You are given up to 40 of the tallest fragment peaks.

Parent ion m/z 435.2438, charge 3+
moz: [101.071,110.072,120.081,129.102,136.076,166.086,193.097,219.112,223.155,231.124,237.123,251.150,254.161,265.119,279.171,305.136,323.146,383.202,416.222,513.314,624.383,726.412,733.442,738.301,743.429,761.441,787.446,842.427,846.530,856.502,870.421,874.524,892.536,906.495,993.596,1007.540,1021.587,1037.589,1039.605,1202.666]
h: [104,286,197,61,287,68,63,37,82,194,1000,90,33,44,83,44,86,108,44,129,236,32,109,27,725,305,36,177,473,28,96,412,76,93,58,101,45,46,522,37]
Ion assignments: 166.086 is y1 +F, 279.171 is y2 +I, 416.222 is y3 +H, 1039.605 is y8, 1202.666 is y9 +Y, 265.119 is b2 +TY, 1021.587 is y8-18, 1007.540 is b8-18, 237.123 is a2, 223.155 is int(HI-28), 251.150 is int(HI), 254.161 is int(PR), 383.202 is int(PRE), 624.383 is int(PRELK), 761.441 is int(PRELKH), 110.072 is immonium H, 120.081 is immonium F, 136.076 is immonium Y
Best candidate: TYPRELKHIF - 0.98
Modified residues: none | Elemental formula: C62H94N16O15 | Explained intensity: 53% | Backbone bonds with an ion: 5 of 9 | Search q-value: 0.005 | Protein's organism: Homo sapiens | Order not shown by the fragments: P3-K7

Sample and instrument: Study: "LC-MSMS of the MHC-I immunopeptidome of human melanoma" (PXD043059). Organism(s): Homo sapiens. Sample conditions: extract: MHC class I immunoprecipitated peptides. Digestion: none; peptides measured without protease treatment. These spectra were measured on orbitrap.